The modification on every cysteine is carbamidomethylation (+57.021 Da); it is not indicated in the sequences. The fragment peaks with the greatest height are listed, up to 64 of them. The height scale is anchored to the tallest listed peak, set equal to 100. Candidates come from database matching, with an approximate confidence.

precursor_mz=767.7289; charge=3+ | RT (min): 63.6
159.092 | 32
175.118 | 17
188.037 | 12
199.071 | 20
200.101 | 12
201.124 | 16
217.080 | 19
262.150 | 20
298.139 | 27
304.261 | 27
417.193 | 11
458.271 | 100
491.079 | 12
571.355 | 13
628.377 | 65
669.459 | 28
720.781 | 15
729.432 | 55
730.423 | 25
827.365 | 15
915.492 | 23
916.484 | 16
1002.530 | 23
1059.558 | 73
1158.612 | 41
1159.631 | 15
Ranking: {"DTVTAEDIAQVVGSWTGIPVSR": 0.99}
Elemental formula: C100H161N27O35
Calculated mass: 2300.1648 Da
Mass error: +0.0 ppm
Share of listed intensity explained: 80%
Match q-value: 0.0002
Protein: Putative chaperone clpB protein (TGGT1_268650, S7V473)
Position in protein: 646-667
Organism: Toxoplasma gondii
Measured neutral mass: 2300.165 Da
Peak identities: y4+ (458.27), y10+ (1059.56), y6+ (628.38), y7+ (729.43), y11+ (1158.61), W immonium (159.09), b3-H2O+ (298.14), y8+ (915.49), y9+ (1002.53), b2-H2O+ (199.07), y2+ (262.15), b2+ (217.08), y1+ (175.12), int(TV) (201.12), b8-H2O+ (827.37), y5+ (571.36), int(AQ) (200.10), b4+ (417.19)

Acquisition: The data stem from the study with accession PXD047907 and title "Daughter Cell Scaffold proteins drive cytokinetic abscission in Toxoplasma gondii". Taxonomy: Toxoplasma gondii GT1. Sample details: material: tachyzoites. Peptides were generated by digestion with trypsin. Data were collected on Q Exactive.